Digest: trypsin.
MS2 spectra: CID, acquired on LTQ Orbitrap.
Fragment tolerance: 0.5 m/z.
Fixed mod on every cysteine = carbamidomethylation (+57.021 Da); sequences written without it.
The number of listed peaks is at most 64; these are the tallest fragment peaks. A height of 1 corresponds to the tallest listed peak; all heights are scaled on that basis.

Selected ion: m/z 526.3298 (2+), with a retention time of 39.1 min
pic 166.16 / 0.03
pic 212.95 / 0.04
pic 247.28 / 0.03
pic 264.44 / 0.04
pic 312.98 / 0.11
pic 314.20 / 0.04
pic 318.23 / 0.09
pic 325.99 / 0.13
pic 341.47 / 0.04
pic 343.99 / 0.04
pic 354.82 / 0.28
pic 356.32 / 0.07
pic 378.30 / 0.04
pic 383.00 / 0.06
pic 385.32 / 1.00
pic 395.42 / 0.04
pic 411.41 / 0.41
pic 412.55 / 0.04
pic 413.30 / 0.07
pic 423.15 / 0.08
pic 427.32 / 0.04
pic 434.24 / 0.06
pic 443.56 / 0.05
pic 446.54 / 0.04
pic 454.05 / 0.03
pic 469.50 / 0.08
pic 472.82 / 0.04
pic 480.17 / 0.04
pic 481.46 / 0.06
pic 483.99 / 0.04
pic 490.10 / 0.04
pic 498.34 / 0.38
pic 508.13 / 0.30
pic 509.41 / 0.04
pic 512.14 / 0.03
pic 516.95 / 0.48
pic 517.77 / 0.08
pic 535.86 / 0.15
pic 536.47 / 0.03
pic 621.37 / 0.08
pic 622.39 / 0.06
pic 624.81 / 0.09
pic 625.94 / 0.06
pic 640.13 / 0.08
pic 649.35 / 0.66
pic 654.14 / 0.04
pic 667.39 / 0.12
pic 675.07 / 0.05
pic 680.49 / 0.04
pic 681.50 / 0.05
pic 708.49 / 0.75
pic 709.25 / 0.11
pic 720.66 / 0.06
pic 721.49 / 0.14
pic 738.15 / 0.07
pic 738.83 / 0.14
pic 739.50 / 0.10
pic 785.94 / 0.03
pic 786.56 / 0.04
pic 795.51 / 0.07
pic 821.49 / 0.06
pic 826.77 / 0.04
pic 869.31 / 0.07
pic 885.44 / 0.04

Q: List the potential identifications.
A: ETLPLIPLR
Conf.: 98%

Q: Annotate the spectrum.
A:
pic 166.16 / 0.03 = none
pic 212.95 / 0.04 = b2-18
pic 247.28 / 0.03 = none
pic 264.44 / 0.04 = none
pic 312.98 / 0.11 = none
pic 314.20 / 0.04 = none
pic 318.23 / 0.09 = none
pic 325.99 / 0.13 = b3-18
pic 341.47 / 0.04 = none
pic 343.99 / 0.04 = none
pic 354.82 / 0.28 = y6^2
pic 356.32 / 0.07 = none
pic 378.30 / 0.04 = none
pic 383.00 / 0.06 = none
pic 385.32 / 1.00 = y3
pic 395.42 / 0.04 = none
pic 411.41 / 0.41 = y7^2
pic 412.55 / 0.04 = none
pic 413.30 / 0.07 = none
pic 423.15 / 0.08 = b4-18
pic 427.32 / 0.04 = none
pic 434.24 / 0.06 = none
pic 443.56 / 0.05 = none
pic 446.54 / 0.04 = none
pic 454.05 / 0.03 = none
pic 469.50 / 0.08 = none
pic 472.82 / 0.04 = none
pic 480.17 / 0.04 = none
pic 481.46 / 0.06 = none
pic 483.99 / 0.04 = none
pic 490.10 / 0.04 = none
pic 498.34 / 0.38 = y4
pic 508.13 / 0.30 = none
pic 509.41 / 0.04 = none
pic 512.14 / 0.03 = none
pic 516.95 / 0.48 = precursor-18^2
pic 517.77 / 0.08 = none
pic 535.86 / 0.15 = none
pic 536.47 / 0.03 = none
pic 621.37 / 0.08 = none
pic 622.39 / 0.06 = none
pic 624.81 / 0.09 = none
pic 625.94 / 0.06 = none
pic 640.13 / 0.08 = none
pic 649.35 / 0.66 = b6-18
pic 654.14 / 0.04 = none
pic 667.39 / 0.12 = b6
pic 675.07 / 0.05 = none
pic 680.49 / 0.04 = none
pic 681.50 / 0.05 = none
pic 708.49 / 0.75 = y6
pic 709.25 / 0.11 = none
pic 720.66 / 0.06 = none
pic 721.49 / 0.14 = none
pic 738.15 / 0.07 = none
pic 738.83 / 0.14 = none
pic 739.50 / 0.10 = none
pic 785.94 / 0.03 = none
pic 786.56 / 0.04 = none
pic 795.51 / 0.07 = none
pic 821.49 / 0.06 = y7
pic 826.77 / 0.04 = none
pic 869.31 / 0.07 = none
pic 885.44 / 0.04 = none

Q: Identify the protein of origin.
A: Lon protease (lon1_2, A0A1F2PIH4, Acetobacterium wieringae), residues 29 to 37.

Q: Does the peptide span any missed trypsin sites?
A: No missed sites.

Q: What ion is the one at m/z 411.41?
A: m/z 411.41 is due to y7^2, that is, the last 7 residues (LPLIPLR), charge 2+.